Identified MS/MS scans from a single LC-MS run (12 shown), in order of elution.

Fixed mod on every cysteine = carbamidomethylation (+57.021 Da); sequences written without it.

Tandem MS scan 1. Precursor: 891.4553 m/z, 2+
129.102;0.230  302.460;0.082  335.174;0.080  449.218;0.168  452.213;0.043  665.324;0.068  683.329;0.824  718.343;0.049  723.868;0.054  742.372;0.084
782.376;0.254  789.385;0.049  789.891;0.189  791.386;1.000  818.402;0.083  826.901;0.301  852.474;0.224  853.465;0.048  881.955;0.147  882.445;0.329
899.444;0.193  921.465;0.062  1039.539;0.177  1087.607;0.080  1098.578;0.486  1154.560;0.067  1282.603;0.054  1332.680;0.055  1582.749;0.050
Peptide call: KAPTTQDKEVPHNMGK as its M+1 isotope
Estimated confidence: secure, 99%
Alternatives: none in contention
Modifications: none
Elemental formula: C75H125N23O25S
Theoretical neutral mass: 1779.8938 Da
Backbone bonds with an ion: 9 of 15
Residues the ladder does not order: P3-T5, K8-V10, P11-H12, G15-K16
Labelled peaks: 791.386 = y(14)(2+), 683.329 = y(6), 1098.578 = b(10), 882.445 = precursor-NH3(2+), 826.901 = y(15)(2+), 782.376 = y(14)-H2O(2+), 129.102 = y(1)-H2O, 789.891 = b(14)(2+) 13C, 1039.539 = y(9), 449.218 = y(4), 881.955 = precursor-H2O(2+), 742.372 = b(7), 818.402 = y(15)-NH3(2+), 335.174 = y(3), 1154.560 = y(10), 1332.680 = b(12), 1282.603 = y(11), 723.868 = b(13)(2+), 789.385 = b(14)(2+)

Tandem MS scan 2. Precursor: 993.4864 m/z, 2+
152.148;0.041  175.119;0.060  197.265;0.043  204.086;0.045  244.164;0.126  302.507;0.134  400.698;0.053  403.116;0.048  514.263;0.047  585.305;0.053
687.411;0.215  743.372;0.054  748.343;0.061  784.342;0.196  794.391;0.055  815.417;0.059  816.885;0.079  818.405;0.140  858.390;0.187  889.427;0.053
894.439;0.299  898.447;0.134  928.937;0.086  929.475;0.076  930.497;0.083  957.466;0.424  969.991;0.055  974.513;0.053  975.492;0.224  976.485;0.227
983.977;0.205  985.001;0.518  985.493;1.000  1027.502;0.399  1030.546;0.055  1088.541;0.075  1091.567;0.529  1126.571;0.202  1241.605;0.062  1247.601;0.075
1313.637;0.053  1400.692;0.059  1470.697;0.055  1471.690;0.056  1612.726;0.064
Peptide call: KAGAGEASADVPEGEENKPK as its M+2 isotope
Estimated confidence: probable, 90%
Alternatives: none in contention
Modifications: none
Elemental formula: C82H134N24O33
Theoretical neutral mass: 1982.9545 Da
Backbone bonds with an ion: 7 of 19
Residues the ladder does not order: K1-E6, S8-A9, P12-N17, P19-K20
Labelled peaks: 957.466 = b(11), 1027.502 = y(9), 983.977 = precursor-NH3(2+), 1126.571 = y(10), 858.390 = b(10), 244.164 = y(2), 929.475 = a(11), 1612.726 = b(17), 1241.605 = y(11), 1471.690 = y(14) 13C, 1470.697 = y(14), 743.372 = b(9), 585.305 = b(7), 514.263 = b(6)

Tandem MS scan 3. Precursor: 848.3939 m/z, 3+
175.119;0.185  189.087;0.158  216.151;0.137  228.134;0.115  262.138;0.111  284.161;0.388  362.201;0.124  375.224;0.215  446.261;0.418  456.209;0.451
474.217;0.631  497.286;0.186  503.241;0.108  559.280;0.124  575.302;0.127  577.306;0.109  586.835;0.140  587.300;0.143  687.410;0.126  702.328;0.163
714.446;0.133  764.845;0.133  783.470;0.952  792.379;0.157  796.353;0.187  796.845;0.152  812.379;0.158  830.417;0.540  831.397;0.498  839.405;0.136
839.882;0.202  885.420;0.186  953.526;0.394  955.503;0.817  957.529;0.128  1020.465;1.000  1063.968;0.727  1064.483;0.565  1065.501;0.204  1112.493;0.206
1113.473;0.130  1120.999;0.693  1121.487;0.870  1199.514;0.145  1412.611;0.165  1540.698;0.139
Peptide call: STINSPSTDVKSESSTECNKNEK as its M+1 isotope
Estimated confidence: probable, 90%
Alternatives: none in contention
Modifications: only the fixed ones
Elemental formula: C100H168N30O45S
Theoretical neutral mass: 2541.1501 Da
Backbone bonds with an ion: 7 of 22
Residues the ladder does not order: S1-T2, P6-V10, S12-E17, C18-K23
Labelled peaks: 1020.465 = y(18)(2+), 1063.968 = y(19)(2+), 1120.999 = y(20)(2+), 284.161 = b(3)-H2O, 1112.493 = y(20)-NH3(2+), 1412.611 = y(12), 189.087 = b(2), 792.379 = y(6), 1540.698 = y(13), 503.241 = b(5)

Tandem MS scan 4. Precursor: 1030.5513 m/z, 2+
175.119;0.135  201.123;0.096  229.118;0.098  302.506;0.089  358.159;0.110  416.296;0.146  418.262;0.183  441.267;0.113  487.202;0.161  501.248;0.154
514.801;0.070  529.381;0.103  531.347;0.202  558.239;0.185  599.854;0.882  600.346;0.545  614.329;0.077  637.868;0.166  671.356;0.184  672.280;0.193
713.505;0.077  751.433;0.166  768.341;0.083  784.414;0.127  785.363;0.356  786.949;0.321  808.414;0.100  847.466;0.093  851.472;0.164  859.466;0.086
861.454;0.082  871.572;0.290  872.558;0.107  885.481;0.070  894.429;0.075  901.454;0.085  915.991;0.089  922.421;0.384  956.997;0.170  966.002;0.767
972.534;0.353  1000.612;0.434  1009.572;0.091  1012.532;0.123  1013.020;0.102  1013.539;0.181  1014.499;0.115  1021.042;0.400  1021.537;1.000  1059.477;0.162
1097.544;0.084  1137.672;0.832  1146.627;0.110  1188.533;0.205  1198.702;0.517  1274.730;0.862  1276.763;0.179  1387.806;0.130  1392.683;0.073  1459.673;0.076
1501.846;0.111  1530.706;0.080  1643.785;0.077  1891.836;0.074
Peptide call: DLEEANIHHESALAILRK as its M+1 isotope
Estimated confidence: secure, 99%
Alternatives: none in contention
Modifications: none
Elemental formula: C89H147N27O29
Theoretical neutral mass: 2058.0858 Da
Backbone bonds with an ion: 15 of 17
Residues the ladder does not order: S11-A12, L16-R17
Labelled peaks: 1021.537 = precursor-NH3(2+), 1274.730 = y(11), 1137.672 = y(10), 1000.612 = y(9), 1021.042 = precursor-H2O(2+), 922.421 = b(8), 785.363 = b(7), 972.534 = y(17)(2+), 786.949 = y(14)(2+), 871.572 = y(8), 1188.533 = b(10), 672.280 = b(6), 558.239 = b(5), 956.997 = b(17)(2+), 637.868 = y(11)(2+), 751.433 = y(13)(2+), 851.472 = y(15)(2+), 1059.477 = b(9), 487.202 = b(4), 416.296 = y(3), 1387.806 = y(12), 1501.846 = y(13), 358.159 = b(3), 529.381 = y(4), 229.118 = b(2), 201.123 = a(2), 915.991 = y(16)(2+), 768.341 = b(7)-NH3, 1530.706 = b(14), 713.505 = y(6), 1643.785 = b(15), 1459.673 = b(13), 894.429 = a(8)

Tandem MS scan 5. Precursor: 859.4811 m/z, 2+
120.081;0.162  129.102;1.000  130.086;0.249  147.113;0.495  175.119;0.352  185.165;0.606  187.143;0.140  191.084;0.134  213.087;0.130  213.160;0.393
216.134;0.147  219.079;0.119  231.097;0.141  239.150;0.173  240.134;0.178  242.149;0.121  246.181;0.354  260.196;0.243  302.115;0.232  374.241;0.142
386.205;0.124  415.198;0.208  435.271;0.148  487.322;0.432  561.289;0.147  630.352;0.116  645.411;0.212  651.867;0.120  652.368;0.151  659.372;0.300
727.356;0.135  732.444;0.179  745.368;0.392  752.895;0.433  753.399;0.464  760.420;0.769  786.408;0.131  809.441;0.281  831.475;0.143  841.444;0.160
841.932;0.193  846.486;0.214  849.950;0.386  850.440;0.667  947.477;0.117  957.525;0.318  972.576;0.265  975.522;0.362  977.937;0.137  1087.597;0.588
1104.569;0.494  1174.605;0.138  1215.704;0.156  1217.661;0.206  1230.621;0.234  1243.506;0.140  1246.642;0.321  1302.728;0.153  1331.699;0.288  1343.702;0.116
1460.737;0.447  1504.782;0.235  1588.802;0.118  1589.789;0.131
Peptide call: VLSDSKDLVTGDLQVK as its M+1 isotope
Estimated confidence: secure, 99%
Alternatives: none in contention
Modifications: none
Elemental formula: C74H129N19O27
Theoretical neutral mass: 1715.9305 Da
Backbone bonds with an ion: 12 of 15
Residues the ladder does not order: S3-D4, L8-V9, G11-D12
Labelled peaks: 129.102 = y(1)-H2O, 760.420 = y(7), 185.165 = a(2), 1087.597 = y(10), 147.113 = y(1), 753.399 = y(14)(2+) 13C, 752.895 = y(14)(2+), 487.322 = y(4), 213.160 = b(2), 745.368 = b(7), 246.181 = y(2), 957.525 = b(9), 659.372 = y(6), 809.441 = y(15)(2+), 972.576 = y(9), 130.086 = y(1)-NH3, 1504.782 = y(14), 1230.621 = b(12), 1215.704 = y(11), 1302.728 = y(12), 652.368 = y(12)(2+) 13C, 216.134 = internal SK, 374.241 = y(3), 727.356 = b(7)-H2O, 242.149 = internal LQ, 651.867 = y(12)(2+), 630.352 = b(6), 1343.702 = b(13)

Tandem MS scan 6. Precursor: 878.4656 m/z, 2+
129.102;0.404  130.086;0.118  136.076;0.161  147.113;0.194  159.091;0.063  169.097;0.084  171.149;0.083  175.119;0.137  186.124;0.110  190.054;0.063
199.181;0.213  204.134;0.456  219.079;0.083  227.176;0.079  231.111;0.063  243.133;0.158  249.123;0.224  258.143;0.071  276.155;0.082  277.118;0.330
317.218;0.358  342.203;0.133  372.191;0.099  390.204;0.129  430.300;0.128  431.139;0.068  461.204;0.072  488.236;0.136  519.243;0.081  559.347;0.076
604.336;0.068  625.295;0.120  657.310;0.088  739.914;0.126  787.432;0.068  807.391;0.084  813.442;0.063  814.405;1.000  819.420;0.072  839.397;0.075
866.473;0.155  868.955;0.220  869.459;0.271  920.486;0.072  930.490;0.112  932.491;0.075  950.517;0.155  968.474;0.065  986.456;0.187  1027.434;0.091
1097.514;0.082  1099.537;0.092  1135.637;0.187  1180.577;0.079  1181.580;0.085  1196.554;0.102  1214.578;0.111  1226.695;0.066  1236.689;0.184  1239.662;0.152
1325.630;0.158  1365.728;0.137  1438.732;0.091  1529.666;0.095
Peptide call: EFLETGKYEVEILGK as its M+1 isotope
Estimated confidence: secure, 99%
Alternatives: none in contention
Modifications: none
Elemental formula: C81H127N17O26
Theoretical neutral mass: 1753.9138 Da
Backbone bonds with an ion: 13 of 14
Residues the ladder does not order: G6-K7
Labelled peaks: 204.134 = y(2), 129.102 = y(1)-H2O, 317.218 = y(3), 277.118 = b(2), 869.459 = precursor-NH3(2+), 249.123 = a(2), 868.955 = precursor-H2O(2+), 199.181 = internal IL-CO, 147.113 = y(1), 1135.637 = y(10), 1236.689 = y(11), 136.076 = imm Y, 1325.630 = b(11), 243.133 = internal LE, 950.517 = y(8), 1365.728 = y(12), 342.203 = internal VEI, 390.204 = b(3), 430.300 = y(4), 739.914 = y(13)(2+), 130.086 = y(1)-NH3, 186.124 = y(2)-H2O, 372.191 = b(3)-H2O, 1097.514 = b(9), 519.243 = b(4), 227.176 = internal IL, 559.347 = y(5), 968.474 = b(8), 813.442 = y(14)(2+)

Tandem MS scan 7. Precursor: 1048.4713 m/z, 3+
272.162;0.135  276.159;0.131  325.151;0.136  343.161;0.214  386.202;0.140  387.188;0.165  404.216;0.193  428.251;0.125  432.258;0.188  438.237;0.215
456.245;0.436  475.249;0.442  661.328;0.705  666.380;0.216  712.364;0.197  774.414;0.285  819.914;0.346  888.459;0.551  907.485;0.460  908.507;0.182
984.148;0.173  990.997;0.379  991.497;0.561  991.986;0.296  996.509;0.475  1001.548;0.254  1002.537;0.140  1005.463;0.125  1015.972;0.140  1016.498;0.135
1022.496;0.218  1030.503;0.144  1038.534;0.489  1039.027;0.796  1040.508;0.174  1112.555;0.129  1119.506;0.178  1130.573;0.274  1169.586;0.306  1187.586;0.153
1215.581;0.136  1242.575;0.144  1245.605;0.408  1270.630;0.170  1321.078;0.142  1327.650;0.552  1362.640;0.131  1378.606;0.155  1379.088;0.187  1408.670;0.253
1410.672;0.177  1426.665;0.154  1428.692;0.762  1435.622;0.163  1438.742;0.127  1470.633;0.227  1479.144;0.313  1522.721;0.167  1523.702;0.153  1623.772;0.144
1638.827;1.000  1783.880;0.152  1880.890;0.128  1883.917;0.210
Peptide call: ALSNDDDETYHGSLTNYDELNIWAQEK as its M+2 isotope
Estimated confidence: secure, 99%
Alternatives: none in contention
Modifications: none
Elemental formula: C135H197N35O52
Theoretical neutral mass: 3140.3847 Da
Backbone bonds with an ion: 17 of 26
Residues the ladder does not order: A1-L2, D6-H11, G12-L14, E26-K27
Labelled peaks: 661.328 = y(5), 888.459 = y(7), 475.249 = y(4), 1245.605 = y(10), 1479.144 = y(25)(2+), 774.414 = y(6), 1130.573 = y(9), 1001.548 = y(8), 1408.670 = y(11), 1470.633 = y(25)-NH3(2+), 404.216 = y(3), 1522.721 = y(12), 387.188 = y(3)-NH3, 1435.622 = y(24)(2+), 1378.606 = y(23)(2+), 1623.772 = y(13), 1321.078 = y(22)(2+), 386.202 = b(4), 272.162 = b(3), 276.159 = y(2), 1112.555 = y(9)-H2O, 1880.890 = y(16)

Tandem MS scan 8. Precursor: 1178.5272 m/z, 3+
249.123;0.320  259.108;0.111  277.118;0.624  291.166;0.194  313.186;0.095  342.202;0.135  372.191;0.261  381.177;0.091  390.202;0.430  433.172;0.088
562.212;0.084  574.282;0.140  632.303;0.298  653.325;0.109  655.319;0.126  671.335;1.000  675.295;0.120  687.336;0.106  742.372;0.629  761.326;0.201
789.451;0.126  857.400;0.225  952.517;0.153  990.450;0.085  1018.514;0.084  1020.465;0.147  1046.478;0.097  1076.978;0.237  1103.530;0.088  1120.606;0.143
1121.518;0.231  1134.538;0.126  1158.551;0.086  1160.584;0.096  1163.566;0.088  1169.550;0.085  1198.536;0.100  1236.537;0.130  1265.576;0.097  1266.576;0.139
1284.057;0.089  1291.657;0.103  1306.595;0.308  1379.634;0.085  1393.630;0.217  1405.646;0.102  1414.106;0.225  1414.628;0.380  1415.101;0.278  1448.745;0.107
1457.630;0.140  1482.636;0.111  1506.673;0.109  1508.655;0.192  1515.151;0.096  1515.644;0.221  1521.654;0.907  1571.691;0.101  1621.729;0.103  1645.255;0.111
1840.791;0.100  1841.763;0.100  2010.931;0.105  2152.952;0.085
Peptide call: EFLLDSPYGDELPSKGFDPGMDTYDAPPADGSK as its M+2 isotope
Estimated confidence: secure, 99%
Alternatives: none in contention
Modifications: none
Elemental formula: C157H227N35O56S
Theoretical neutral mass: 3530.5712 Da
Backbone bonds with an ion: 15 of 32
Residues the ladder does not order: E1-F2, S6-Y8, G9-L12, P13-D18, P19-M21, P28-D30, G31-K33
Labelled peaks: 671.335 = y(7), 1521.654 = y(15), 742.372 = y(8), 277.118 = b(2), 390.202 = b(3), 249.123 = a(2), 632.303 = internal PSKGFD, 372.191 = b(3)-H2O, 1076.978 = y(21)(2+), 1121.518 = y(11), 857.400 = y(9), 1515.644 = y(29)(2+) 13C, 761.326 = y(15)(2+), 291.166 = y(3), 1020.465 = y(10), 1457.630 = y(28)(2+), 574.282 = y(6), 342.202 = internal LLD, 1236.537 = y(12), 675.295 = internal PYGDEL, 259.108 = b(2)-H2O, 653.325 = y(7)-H2O, 687.336 = b(6)-H2O, 2010.931 = b(18), 1571.691 = y(30)(2+), 1515.151 = y(29)(2+), 313.186 = internal PSK, 381.177 = internal DAPP, 1284.057 = y(25)(2+), 433.172 = internal PYGD, 1379.634 = b(12), 2152.952 = y(21), 562.212 = internal PYGDE

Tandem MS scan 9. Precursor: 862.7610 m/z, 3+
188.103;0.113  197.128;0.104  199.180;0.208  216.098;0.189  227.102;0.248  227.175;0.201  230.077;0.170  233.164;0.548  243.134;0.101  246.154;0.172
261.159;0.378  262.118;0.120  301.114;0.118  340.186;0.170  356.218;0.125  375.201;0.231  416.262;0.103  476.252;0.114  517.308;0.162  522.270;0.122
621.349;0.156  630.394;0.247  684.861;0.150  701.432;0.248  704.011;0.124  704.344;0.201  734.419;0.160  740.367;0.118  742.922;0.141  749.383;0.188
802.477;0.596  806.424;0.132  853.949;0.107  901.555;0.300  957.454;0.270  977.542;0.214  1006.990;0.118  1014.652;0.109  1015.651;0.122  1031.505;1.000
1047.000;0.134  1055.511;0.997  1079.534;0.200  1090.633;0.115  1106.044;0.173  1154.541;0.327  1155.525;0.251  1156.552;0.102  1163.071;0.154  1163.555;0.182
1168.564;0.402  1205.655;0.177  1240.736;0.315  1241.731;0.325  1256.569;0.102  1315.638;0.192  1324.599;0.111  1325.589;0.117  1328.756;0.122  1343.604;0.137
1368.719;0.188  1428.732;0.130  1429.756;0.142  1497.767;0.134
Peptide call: LFNTPVNQNELFHPNSWWVSR as its M+1 isotope
Estimated confidence: probable, 90%
Alternatives: none in contention
Modifications: none
Elemental formula: C120H169N33O32
Theoretical neutral mass: 2584.2611 Da
Backbone bonds with an ion: 9 of 20
Residues the ladder does not order: L1-F2, N7-E10, P14-R21
Labelled peaks: 1031.505 = y(8), 1055.511 = y(17)(2+), 233.164 = a(2), 1168.564 = y(9), 261.159 = b(2), 1154.541 = y(19)-NH3(2+), 957.454 = y(15)(2+), 375.201 = b(3), 1315.638 = y(10), 1106.044 = y(18)(2+), 1163.071 = y(19)(2+), 1047.000 = y(17)-NH3(2+), 1428.732 = y(11), 1006.990 = y(16)(2+), 476.252 = b(4)

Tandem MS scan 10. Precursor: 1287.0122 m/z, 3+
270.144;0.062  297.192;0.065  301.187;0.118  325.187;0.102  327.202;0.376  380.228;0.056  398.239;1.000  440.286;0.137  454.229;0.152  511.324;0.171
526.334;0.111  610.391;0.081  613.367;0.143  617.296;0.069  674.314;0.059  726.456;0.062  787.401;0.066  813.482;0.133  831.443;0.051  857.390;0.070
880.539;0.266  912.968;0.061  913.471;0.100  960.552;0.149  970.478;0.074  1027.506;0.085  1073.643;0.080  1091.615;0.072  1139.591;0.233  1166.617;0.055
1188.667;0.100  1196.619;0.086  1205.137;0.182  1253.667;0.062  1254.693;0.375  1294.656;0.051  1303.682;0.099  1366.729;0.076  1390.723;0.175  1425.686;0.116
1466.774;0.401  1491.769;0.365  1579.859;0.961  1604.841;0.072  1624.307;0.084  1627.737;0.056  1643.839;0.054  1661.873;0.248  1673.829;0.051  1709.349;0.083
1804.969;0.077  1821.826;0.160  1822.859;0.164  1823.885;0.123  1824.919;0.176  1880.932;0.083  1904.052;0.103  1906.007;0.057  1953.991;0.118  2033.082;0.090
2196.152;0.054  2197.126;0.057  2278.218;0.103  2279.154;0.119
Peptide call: NVLIAVGGRPNYPDIPGAVEYGITSDDIFSLSKPPGK as its M+2 isotope
Estimated confidence: secure, 99%
Alternatives: none in contention
Modifications: none
Elemental formula: C175H274N44O54
Theoretical neutral mass: 3856.0047 Da
Backbone bonds with an ion: 25 of 36
Residues the ladder does not order: N1-L3, G7-R9, P10-Y12, P13-D14, P16-A18, P35-K37
Labelled peaks: 398.239 = y(4), 1579.859 = b(15), 1466.774 = b(14), 327.202 = b(3), 1254.693 = b(12), 1491.769 = y(14), 880.539 = b(9), 1661.873 = y(16), 1139.591 = y(22)(2+), 1824.919 = y(17), 1390.723 = y(13), 511.324 = b(5), 454.229 = internal PGAVE, 960.552 = y(9), 613.367 = y(6), 440.286 = b(4), 813.482 = y(8), 1953.991 = y(18), 301.187 = y(3), 526.334 = y(5), 1904.052 = b(19), 325.187 = internal PGAV, 1188.667 = y(11), 913.471 = y(17)(2+) 13C, 1303.682 = y(12), 2033.082 = b(20), 1624.307 = y(31)(2+), 1709.349 = y(33)(2+), 610.391 = b(6), 1073.643 = y(10), 1804.969 = b(18), 1604.841 = y(15), 617.296 = internal PGAVEY, 726.456 = y(7), 912.968 = y(17)(2+), 380.228 = y(4)-H2O, 2196.152 = b(21), 831.443 = y(16)(2+)

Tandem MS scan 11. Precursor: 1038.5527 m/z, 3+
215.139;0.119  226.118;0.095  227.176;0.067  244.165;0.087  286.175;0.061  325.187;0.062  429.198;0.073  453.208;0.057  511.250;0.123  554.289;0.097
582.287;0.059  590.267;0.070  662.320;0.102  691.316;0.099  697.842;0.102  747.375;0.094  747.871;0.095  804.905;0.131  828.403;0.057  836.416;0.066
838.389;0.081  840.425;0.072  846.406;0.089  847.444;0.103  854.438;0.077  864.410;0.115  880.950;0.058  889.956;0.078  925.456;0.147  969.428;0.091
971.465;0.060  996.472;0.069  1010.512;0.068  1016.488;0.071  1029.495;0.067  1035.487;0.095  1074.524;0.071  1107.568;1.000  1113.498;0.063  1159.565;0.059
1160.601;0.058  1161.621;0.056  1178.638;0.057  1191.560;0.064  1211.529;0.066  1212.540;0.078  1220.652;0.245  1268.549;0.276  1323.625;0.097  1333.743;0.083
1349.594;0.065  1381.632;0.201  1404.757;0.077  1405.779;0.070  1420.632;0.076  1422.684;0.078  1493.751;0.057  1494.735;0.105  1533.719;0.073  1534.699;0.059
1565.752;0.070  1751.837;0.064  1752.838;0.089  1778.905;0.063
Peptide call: TLAPLPDRQWSLDDVAILPYSSGTTGLPK as its M+2 isotope
Estimated confidence: probable, 90%
Alternatives: none in contention
Modifications: none
Elemental formula: C141H223N35O44
Theoretical neutral mass: 3110.6288 Da
Backbone bonds with an ion: 11 of 28
Residues the ladder does not order: T1-L2, P4-W10, S11-D14, S21-L27, P28-K29
Labelled peaks: 1107.568 = y(11), 1220.652 = y(12), 804.905 = b(14)(2+), 215.139 = b(2), 847.444 = y(9), 554.289 = y(11)(2+), 244.165 = y(2), 1333.743 = y(13), 889.956 = b(16)(2+), 854.438 = b(15)(2+), 1404.757 = y(14), 1010.512 = y(10), 1778.905 = b(16), 286.175 = b(3), 880.950 = b(16)-H2O(2+), 1178.638 = b(10)

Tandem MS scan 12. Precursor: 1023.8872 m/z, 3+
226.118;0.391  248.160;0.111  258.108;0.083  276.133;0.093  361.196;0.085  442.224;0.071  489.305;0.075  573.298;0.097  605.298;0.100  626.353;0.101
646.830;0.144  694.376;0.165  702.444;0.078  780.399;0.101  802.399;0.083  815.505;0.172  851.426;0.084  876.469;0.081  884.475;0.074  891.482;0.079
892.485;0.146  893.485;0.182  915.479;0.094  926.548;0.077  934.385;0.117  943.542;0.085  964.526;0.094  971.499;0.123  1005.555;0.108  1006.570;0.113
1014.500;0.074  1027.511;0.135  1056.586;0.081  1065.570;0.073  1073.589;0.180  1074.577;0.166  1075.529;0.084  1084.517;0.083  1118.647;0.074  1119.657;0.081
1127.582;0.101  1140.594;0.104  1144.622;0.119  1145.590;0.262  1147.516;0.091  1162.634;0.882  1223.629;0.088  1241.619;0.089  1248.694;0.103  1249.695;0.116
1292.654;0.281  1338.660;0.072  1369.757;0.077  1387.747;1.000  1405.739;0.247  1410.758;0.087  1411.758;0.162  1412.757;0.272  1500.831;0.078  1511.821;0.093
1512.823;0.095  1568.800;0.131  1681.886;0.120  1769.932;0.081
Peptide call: LAQELAKEFDFLYLPQPTFDDLLITK as its M+1 isotope
Estimated confidence: secure, 99%
Alternatives: none in contention
Modifications: none
Elemental formula: C146H222N30O42
Theoretical neutral mass: 3067.6158 Da
Backbone bonds with an ion: 13 of 25
Residues the ladder does not order: L1-E4, L5-A6, K7-D10, P15-Q16, F19-D20, T25-K26
Labelled peaks: 1387.747 = y(12), 1162.634 = y(10), 226.118 = internal PQ, 1292.654 = b(11), 1145.590 = b(10), 1405.739 = b(12), 694.376 = y(12)(2+), 646.830 = b(11)(2+), 1568.800 = b(13), 1681.886 = b(14), 1144.622 = y(10)-H2O, 248.160 = y(2), 626.353 = b(6), 1127.582 = b(10)-H2O, 573.298 = b(10)(2+), 964.526 = y(8), 1241.619 = b(21)(2+), 258.108 = internal QE, 1500.831 = y(13), 702.444 = y(6), 1369.757 = y(12)-H2O, 1065.570 = y(9), 442.224 = b(4)

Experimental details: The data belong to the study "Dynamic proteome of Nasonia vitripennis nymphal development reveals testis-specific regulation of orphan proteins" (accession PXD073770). Sample from Nasonia vitripennis. Cleavage enzyme: trypsin. Instrument | Q Exactive HF.